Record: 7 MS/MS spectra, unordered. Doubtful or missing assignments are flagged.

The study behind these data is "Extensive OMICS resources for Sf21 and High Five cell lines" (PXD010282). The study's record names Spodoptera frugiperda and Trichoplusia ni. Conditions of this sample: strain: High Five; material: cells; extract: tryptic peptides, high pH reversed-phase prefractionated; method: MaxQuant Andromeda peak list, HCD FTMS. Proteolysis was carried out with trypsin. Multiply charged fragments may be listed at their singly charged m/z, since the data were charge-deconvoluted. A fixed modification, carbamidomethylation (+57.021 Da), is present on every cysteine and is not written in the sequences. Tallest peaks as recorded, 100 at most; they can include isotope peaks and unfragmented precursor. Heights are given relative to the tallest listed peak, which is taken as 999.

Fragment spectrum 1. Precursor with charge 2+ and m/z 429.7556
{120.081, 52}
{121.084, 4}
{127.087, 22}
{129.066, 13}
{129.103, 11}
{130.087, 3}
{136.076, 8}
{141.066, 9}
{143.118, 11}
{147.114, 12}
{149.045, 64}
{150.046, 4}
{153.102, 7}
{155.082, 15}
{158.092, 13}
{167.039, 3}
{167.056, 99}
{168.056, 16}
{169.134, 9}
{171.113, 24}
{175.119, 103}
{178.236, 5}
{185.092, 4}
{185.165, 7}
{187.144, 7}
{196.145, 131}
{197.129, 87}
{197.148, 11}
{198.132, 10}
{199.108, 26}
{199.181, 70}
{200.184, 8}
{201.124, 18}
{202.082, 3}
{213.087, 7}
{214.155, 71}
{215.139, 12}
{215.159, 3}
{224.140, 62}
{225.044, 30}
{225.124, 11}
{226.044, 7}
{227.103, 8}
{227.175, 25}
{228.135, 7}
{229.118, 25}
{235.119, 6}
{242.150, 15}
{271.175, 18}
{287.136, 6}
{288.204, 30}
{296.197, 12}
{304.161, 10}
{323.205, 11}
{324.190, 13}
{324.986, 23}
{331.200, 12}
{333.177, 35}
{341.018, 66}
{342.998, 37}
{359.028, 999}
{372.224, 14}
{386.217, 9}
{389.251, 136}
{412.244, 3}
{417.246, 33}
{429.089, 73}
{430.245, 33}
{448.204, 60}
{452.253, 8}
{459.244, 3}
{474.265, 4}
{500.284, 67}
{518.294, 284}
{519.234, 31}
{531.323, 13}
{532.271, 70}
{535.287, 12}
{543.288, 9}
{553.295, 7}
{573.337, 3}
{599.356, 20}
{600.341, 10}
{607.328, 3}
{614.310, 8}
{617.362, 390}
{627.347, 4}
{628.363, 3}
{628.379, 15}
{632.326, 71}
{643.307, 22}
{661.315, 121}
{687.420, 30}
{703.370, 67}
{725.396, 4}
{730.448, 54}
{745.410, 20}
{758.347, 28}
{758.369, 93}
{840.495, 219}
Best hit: QLVETLR
How sure: 0.98
PTMs: none | Calculated monoisotopic mass: 857.4971 Da | Share of listed intensity explained: 30% | Precursor neutral mass: 857.497 Da | Order taken from the database: none
Assigned peaks: 617.362 (y5), 518.294 (y4), 389.251 (y3), 175.119 (y1), 214.155 (a2), 500.284 (y4-H2O), 224.140 (b2-H2O), 730.448 (y6), 288.204 (y2), 599.356 (y5-H2O), 271.175 (y2-NH3), 242.150 (b2), 372.224 (y3-NH3), 158.092 (y1-NH3), 324.190 (b3-NH3), 323.205 (b3-H2O), 225.124 (b2-NH3), 600.341 (y5-NH3), 452.253 (b4-H2O), 553.295 (b5-H2O), 215.159 (a2 isotope)

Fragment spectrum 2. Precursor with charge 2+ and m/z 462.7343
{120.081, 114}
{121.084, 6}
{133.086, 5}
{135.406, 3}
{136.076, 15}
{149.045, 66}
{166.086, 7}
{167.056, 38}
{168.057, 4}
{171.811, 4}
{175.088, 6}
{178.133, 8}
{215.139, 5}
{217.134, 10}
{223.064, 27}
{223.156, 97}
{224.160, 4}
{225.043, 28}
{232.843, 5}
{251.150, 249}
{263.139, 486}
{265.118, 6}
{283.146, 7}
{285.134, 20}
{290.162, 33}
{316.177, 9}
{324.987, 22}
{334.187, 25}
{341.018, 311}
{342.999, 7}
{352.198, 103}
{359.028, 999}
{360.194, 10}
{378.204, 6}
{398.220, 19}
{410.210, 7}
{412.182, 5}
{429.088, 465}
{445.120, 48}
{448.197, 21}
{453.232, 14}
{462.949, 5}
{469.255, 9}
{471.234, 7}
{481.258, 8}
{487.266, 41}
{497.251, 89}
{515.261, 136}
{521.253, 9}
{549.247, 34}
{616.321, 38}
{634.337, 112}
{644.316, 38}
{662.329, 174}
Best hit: HLTYFPF
How sure: 0.70
Competing matches: something unlisted, probability 0.30
Precursor neutral mass: 923.454 Da
Assigned peaks: 263.139 (y2), 251.150 (b2), 662.329 (b5), 515.261 (b4), 120.081 (F immonium), 634.337 (a5), 352.198 (b3), 223.156 (a2), 497.251 (b4-H2O), 487.266 (a4), 644.316 (b5-H2O), 334.187 (b3-H2O), 136.076 (Y immonium), 360.194 (int. LTY-H2O), 410.210 (y3), 166.086 (y1), 378.204 (int. LTY), 121.084 (F immonium isotope), 224.160 (a2 isotope)

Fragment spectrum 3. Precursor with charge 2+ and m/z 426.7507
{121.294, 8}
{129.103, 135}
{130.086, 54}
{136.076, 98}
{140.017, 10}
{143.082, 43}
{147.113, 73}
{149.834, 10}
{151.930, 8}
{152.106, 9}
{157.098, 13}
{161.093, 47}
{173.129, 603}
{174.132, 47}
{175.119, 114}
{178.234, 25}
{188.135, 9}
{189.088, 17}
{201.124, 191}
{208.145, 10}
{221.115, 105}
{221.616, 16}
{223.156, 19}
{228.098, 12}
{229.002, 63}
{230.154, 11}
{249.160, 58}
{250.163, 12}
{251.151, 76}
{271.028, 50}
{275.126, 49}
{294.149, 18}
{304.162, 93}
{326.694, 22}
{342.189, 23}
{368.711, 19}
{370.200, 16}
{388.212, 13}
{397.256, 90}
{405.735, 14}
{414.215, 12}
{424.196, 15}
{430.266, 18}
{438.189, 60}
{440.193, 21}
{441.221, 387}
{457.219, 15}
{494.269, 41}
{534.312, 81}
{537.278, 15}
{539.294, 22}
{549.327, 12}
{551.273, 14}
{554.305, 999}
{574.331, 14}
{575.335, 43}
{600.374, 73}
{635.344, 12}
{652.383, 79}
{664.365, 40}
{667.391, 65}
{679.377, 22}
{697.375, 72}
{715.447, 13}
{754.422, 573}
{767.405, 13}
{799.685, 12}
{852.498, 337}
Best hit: unassigned
Precursor neutral mass: 851.487 Da

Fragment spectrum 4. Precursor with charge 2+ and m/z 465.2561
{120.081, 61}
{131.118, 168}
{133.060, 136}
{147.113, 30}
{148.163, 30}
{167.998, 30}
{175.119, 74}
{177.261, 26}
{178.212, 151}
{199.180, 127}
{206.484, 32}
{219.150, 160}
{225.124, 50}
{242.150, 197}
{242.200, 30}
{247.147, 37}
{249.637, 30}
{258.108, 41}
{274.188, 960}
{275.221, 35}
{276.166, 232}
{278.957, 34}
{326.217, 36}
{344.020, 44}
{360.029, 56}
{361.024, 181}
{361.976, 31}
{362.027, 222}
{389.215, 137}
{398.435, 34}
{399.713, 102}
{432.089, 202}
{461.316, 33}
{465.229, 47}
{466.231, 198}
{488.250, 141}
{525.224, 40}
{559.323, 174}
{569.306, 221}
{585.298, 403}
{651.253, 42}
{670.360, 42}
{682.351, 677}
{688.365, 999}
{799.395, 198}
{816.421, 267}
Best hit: IQEAVDVR
How sure: 0.95
PTMs: none | Calculated monoisotopic mass: 928.4978 Da | Share of listed intensity explained: 44% | Precursor neutral mass: 928.498 Da | Order taken from the database: A4-V5
Assigned peaks: 688.365 (y6), 274.188 (y2), 816.421 (y7), 799.395 (y7-NH3), 242.150 (b2), 559.323 (y5), 389.215 (y3), 399.713 (y7-H2O++), 175.119 (y1), 225.124 (b2-NH3), 258.108 (int. QE)

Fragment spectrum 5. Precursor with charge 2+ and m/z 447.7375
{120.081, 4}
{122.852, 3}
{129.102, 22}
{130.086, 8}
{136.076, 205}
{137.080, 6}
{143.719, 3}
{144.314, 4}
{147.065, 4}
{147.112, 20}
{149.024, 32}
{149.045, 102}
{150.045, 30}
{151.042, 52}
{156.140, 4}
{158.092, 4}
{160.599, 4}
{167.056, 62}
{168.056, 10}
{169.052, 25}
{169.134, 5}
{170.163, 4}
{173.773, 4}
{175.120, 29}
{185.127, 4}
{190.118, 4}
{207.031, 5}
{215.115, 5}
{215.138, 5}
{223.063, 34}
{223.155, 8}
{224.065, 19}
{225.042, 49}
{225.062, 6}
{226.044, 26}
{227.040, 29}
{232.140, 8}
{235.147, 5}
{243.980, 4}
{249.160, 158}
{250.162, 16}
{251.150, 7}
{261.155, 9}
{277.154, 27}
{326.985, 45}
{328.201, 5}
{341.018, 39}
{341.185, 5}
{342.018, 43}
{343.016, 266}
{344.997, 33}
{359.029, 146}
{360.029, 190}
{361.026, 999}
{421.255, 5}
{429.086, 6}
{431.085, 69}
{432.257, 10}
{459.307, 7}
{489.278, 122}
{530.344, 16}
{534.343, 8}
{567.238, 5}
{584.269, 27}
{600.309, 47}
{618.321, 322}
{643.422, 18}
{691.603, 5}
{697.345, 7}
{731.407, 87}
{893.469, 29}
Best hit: YLEGSIGR
How sure: 0.90
PTMs: none | Calculated monoisotopic mass: 893.4607 Da | Share of listed intensity explained: 29% | Precursor neutral mass: 893.460 Da | Order taken from the database: S5-I6
Assigned peaks: 618.321 (y6), 136.076 (Y immonium), 249.160 (a2), 489.278 (y5), 731.407 (y7), 600.309 (y6-H2O), 175.120 (y1), 277.154 (b2), 250.162 (a2 isotope), 432.257 (y4), 232.140 (y2), 137.080 (Y immonium isotope), 215.115 (y2-NH3), 328.201 (y3-NH3), 158.092 (y1-NH3)

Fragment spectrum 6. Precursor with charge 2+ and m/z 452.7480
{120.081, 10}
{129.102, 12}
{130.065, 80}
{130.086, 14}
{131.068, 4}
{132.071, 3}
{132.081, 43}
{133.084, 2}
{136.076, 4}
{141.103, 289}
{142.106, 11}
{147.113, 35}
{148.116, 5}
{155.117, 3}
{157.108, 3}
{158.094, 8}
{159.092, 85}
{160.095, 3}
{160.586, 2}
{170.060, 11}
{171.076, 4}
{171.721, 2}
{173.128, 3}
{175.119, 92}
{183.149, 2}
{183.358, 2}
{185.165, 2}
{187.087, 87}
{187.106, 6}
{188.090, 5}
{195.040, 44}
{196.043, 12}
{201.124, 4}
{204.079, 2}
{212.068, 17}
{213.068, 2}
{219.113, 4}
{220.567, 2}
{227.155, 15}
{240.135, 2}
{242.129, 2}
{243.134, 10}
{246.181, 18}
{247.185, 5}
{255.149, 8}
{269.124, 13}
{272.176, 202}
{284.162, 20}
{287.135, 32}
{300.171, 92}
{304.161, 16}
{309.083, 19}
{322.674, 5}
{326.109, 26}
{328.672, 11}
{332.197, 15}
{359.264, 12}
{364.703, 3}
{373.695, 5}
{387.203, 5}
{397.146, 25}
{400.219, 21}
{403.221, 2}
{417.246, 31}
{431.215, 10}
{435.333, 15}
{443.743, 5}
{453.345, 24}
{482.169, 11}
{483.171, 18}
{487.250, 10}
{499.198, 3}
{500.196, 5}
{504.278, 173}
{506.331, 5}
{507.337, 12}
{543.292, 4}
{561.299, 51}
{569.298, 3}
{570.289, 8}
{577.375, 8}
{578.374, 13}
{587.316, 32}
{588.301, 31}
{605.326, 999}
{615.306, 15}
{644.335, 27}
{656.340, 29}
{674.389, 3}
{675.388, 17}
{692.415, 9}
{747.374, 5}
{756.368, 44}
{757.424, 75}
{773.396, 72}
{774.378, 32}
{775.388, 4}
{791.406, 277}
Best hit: LWTSLER
How sure: 0.98
PTMs: none | Calculated monoisotopic mass: 903.4814 Da | Share of listed intensity explained: 63% | Precursor neutral mass: 903.481 Da | Order taken from the database: none
Assigned peaks: 605.326 (y5), 791.406 (y6), 272.176 (a2), 504.278 (y4), 300.171 (b2), 175.119 (y1), 159.092 (W immonium), 773.396 (y6-H2O), 287.135 (y2-NH3), 587.316 (y5-H2O), 774.378 (y6-NH3), 588.301 (y5-NH3), 417.246 (y3), 400.219 (y3-NH3), 304.161 (y2), 243.134 (int. LE), 487.250 (y4-NH3), 431.215 (int. TSLE), 158.094 (y1-NH3), 443.743 (parent-H2O++), 387.203 (y6-H2O++), 775.388 (y6-NH3 isotope), 201.124 (int. SL), 173.128 (int. SL-CO), 160.095 (W immonium isotope), 157.108 (y1-H2O)

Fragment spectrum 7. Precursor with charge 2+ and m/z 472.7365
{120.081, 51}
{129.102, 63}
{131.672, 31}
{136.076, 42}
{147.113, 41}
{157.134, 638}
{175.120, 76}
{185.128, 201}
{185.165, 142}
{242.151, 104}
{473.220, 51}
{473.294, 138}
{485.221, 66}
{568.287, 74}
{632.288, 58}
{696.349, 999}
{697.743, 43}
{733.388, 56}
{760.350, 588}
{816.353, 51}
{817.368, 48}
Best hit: ALGAFYM[Oxidation]R
How sure: 0.85
Competing matches: something unlisted, probability 0.15
PTMs: oxidation on M7 | Calculated monoisotopic mass: 943.4586 Da | Share of listed intensity explained: 81% | Precursor neutral mass: 943.458 Da | Order taken from the database: A1-L2, Y6-M7
Assigned peaks: 696.349 (y6-CH4SO), 157.134 (a2), 760.350 (y6), 185.128 (b2), 242.151 (b3), 175.120 (y1), 568.287 (y4-CH4SO), 485.221 (y3), 632.288 (y4), 120.081 (F immonium), 136.076 (Y immonium)